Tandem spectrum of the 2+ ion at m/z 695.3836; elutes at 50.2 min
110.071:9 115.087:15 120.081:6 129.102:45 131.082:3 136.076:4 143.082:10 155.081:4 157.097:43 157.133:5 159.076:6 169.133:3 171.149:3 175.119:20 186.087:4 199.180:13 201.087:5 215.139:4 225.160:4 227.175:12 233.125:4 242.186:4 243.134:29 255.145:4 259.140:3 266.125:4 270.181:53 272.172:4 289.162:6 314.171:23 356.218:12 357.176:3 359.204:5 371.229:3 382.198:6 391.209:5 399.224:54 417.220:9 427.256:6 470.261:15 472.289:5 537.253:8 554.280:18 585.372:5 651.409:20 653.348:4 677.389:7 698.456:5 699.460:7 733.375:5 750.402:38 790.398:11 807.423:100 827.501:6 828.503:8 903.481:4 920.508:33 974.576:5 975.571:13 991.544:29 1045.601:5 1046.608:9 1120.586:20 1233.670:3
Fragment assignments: 110.071 [immonium H], 129.102 [a1], 155.081 [int. GP], 157.097 [b1], 175.119 [y1], 201.087 [int. EA], 215.139 [int. LE-CO], 242.186 [a2], 243.134 [int. LE], 266.125 [int. HQ], 270.181 [b2], 289.162 [y2], 314.171 [int. LEA], 371.229 [a3], 391.209 [int. GPVH], 399.224 [b3], 417.220 [y3], 427.256 [int. LEAI], 470.261 [b4], 537.253 [y4-NH3], 554.280 [y4], 653.348 [y5], 733.375 [y6-NH3], 750.402 [y6], 790.398 [y7-NH3], 807.423 [y7], 903.481 [y8-NH3], 920.508 [y8], 991.544 [y9], 1120.586 [y10], 1233.670 [y11]
Interpretation: (+43.01)-LLEAIGPVHQNR
Probability: 0.99
Mods: carbamylation on the N-terminus | Chemical formula: C60H100N20O18 | Calculated mass: 1388.7524 Da | Explained intensity: 73% | Bond coverage: 11 of 11 | Protein: Phostensin (PPP1R18, Q6NYC8) | Precursor neutral mass: 1388.753 Da | Stretches of unproven order: none

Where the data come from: The biological material was derived from Homo sapiens. The sample: clinical group: histologically normal; time: adult; material: CD4+ T cells; extract: basic reversed-phase peptide fractionation; method: basic reversed-phase fractionation, LTQ Orbitrap Velos; fraction: 14. Method used for fragmentation: HCD.